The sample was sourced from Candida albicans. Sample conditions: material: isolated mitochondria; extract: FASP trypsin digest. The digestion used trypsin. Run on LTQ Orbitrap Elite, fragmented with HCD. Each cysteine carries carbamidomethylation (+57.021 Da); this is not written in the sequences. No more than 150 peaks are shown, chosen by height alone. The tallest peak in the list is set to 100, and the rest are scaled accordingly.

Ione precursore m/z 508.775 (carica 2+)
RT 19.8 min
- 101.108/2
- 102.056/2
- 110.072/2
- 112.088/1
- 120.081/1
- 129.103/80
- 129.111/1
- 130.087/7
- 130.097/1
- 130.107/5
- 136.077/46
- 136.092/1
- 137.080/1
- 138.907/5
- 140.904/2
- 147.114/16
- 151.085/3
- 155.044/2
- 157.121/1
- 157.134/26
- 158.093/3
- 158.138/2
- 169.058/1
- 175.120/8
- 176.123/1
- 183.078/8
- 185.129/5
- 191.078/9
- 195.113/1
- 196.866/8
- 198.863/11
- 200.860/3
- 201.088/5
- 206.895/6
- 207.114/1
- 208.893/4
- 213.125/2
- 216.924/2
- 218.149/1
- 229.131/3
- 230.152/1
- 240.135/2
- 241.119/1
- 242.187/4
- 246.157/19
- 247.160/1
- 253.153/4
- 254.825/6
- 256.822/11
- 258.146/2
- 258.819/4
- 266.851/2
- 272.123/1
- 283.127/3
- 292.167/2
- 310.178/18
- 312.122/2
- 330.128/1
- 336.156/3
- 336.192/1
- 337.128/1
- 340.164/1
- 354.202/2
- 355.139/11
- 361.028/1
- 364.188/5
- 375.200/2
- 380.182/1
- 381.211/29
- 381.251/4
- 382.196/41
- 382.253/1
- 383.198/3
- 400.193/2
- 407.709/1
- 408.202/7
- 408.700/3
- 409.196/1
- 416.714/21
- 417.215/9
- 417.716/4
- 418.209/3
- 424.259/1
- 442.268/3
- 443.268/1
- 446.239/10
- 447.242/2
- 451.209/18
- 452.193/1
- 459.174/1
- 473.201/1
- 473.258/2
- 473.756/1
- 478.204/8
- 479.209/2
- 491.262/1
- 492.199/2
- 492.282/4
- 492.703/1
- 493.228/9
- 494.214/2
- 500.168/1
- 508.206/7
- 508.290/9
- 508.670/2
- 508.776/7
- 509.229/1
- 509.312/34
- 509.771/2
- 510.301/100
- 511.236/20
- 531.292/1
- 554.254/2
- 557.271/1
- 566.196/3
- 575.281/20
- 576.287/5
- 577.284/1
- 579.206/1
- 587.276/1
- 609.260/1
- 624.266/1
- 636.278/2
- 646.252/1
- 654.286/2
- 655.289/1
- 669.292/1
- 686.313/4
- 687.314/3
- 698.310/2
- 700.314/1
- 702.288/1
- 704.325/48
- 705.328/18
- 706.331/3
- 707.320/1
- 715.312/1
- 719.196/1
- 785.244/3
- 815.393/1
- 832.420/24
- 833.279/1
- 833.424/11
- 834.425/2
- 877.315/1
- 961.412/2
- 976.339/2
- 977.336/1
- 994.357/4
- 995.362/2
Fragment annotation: 175.120: y1+; 246.157: y2+; 375.200: y3+; 446.239: y4+; 575.281: y5+; 704.325: y6+; 832.420: y7+; 416.714: y7++; 473.258: y8++; 185.129: b2+; 442.268: b4+; 158.093: y1-NH3+; 229.131: y2-NH3+; 557.271: y5-H2O+; 686.313: y6-H2O+; 815.393: y7-NH3+; 407.709: y7-H2O++; 408.202: y7-NH3++; 424.259: b4-H2O+; 213.125: b4-NH3++; 157.134: a2+; 508.776: prec++; 272.123: int. AEA; 312.122: int. EEA-H2O; 330.128: int. EEA; 459.174: int. EEAE; 101.108: imm(K); 102.056: imm(E); 112.088: imm(R-NH3); 158.138: a2+ 13C; 176.123: y1+ 13C; 247.160: y2+ 13C; 408.700: y7-NH3++ 13C; 417.215: y7++ 13C; 417.716: y7++ 13C2; 443.268: b4+ 13C; 447.242: y4+ 13C; 473.756: y8++ 13C; 576.287: y5+ 13C; 687.314: y6-H2O+ 13C; 705.328: y6+ 13C; 706.331: y6+ 13C2; 833.424: y7+ 13C; 834.425: y7+ 13C2
Best candidate: ALKEEAEAR (99%)
PTMs: none
Theoretical neutral mass: 1015.5298 Da
Explained intensity: 31%
Cleavages seen: 8 of 8
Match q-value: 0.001
Protein match: Large ribosomal subunit protein eL19 (RPL19A, A0A1D8PK40)
Protein positions: 154-162
Protein's organism: Candida albicans
Observed mass: 1015.535 Da